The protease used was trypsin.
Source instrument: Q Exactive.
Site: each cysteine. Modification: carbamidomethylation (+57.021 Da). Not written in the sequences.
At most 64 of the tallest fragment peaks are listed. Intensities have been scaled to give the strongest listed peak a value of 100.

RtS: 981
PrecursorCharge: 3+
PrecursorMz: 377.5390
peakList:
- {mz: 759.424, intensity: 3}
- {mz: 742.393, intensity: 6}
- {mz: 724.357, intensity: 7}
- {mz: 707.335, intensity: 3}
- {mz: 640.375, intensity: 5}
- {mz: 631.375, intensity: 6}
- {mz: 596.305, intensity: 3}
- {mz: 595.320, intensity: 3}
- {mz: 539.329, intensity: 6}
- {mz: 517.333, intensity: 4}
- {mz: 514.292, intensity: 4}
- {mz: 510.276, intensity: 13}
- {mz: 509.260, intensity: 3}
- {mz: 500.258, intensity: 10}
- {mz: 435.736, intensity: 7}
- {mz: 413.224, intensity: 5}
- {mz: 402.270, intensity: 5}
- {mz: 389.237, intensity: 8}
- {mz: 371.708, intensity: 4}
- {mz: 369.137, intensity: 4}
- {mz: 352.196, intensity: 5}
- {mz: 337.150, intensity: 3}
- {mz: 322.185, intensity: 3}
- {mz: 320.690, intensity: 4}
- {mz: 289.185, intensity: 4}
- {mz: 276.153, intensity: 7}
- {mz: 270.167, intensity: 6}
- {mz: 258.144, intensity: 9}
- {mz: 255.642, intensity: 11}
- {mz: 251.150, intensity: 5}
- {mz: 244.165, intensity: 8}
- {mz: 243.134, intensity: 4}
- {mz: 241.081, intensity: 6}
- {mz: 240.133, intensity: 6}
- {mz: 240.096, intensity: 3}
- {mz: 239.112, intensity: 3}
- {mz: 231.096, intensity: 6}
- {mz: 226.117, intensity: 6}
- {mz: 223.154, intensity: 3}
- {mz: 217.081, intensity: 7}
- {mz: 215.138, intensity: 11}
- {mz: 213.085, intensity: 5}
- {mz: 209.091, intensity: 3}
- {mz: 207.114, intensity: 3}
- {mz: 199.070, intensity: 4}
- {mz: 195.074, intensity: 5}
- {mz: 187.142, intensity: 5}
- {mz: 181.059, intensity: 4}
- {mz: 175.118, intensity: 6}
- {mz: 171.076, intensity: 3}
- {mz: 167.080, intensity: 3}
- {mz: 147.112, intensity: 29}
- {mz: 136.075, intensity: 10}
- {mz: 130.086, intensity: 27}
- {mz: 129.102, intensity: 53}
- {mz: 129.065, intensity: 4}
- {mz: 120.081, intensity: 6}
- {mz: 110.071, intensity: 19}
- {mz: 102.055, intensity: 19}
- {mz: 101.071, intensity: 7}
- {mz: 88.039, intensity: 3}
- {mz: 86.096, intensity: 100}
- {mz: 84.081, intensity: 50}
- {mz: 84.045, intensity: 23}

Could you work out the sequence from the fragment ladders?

The precursor at m/z 377.5390 with charge 3+ has a neutral mass of 1129.595 Da.

y ladder (C-terminus first), start = water + proton (19.018):
y1 147.112: +128.094 = K
y2 276.153: +129.041 = E
y3 389.237: +113.084 = L/I
y4 517.333: +128.096 = K
y5 631.375: +114.042 = N
y6 759.424: +128.049 = Q
The last y ion falls 371.18 short of MH+, which corresponds to residues left unassigned

What the steps support is <gap 371.18>QNKLEK; they leave the rest open. Read L as L or I.

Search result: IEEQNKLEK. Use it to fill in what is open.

IEE accounts for the 371.18 gap (calc. 371.169).
Its calculated mass is 1129.598 Da, and the precursor gives 1129.595.

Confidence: 99%
Peak annotations:
  147.112 y(1)
  276.153 y(2)
  389.237 y(3)
  517.333 y(4)
  631.375 y(5)
  759.424 y(6)
  509.260 y(8)++
  243.134 b(2)
  129.102 y(1)-H2O
  130.086 y(1)-NH3
  258.144 y(2)-H2O
  371.708 y(6)-NH3++
  435.736 y(7)-H2O++
  500.258 y(8)-H2O++
  724.357 b(6)-H2O
  215.138 a(2)
  84.045 imm E-H2O
  84.081 imm K-NH3
  86.096 imm L/I
  101.071 imm Q
  102.055 imm E